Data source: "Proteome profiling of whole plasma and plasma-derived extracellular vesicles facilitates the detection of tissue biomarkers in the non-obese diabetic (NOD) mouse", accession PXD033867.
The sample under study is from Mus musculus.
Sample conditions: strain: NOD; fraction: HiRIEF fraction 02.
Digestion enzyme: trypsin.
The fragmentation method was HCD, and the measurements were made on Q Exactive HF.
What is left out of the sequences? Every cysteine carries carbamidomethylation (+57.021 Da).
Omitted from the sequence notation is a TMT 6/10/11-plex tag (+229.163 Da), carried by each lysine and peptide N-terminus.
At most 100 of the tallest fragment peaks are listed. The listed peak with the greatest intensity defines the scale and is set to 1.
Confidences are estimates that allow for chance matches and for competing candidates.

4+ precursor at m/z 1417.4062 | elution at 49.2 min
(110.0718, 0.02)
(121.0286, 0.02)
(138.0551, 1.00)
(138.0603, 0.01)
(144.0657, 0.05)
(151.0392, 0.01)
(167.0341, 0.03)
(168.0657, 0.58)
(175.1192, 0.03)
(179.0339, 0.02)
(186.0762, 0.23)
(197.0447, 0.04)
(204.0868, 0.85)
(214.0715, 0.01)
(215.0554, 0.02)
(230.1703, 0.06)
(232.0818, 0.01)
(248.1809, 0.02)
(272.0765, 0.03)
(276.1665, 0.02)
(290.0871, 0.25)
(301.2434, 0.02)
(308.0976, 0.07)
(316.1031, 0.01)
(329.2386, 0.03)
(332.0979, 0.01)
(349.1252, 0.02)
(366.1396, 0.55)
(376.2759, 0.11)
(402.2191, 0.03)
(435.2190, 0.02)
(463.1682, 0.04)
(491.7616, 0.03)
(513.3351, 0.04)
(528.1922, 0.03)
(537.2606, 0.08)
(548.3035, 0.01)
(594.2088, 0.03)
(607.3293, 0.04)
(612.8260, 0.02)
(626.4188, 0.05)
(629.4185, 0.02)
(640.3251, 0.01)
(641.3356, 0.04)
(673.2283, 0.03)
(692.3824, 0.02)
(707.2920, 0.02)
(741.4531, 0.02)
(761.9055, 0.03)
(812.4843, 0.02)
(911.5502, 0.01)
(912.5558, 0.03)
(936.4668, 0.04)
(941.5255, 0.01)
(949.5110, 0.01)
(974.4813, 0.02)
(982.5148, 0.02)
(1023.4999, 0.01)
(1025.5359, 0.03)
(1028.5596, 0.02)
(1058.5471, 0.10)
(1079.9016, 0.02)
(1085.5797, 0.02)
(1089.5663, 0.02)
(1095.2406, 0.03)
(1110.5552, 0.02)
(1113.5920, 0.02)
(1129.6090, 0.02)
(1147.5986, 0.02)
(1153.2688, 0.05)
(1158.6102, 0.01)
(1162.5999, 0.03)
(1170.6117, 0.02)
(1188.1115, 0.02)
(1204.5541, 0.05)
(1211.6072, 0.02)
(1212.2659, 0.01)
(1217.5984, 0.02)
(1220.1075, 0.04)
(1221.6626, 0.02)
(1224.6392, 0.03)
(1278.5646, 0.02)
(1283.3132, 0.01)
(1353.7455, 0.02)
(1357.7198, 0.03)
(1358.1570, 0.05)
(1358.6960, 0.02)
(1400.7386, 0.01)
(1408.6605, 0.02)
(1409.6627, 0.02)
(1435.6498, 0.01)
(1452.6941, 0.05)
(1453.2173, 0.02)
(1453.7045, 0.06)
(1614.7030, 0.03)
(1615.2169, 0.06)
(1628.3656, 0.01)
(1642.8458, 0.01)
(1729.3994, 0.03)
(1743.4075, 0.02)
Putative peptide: unknown
Neutral mass: 5665.596 Da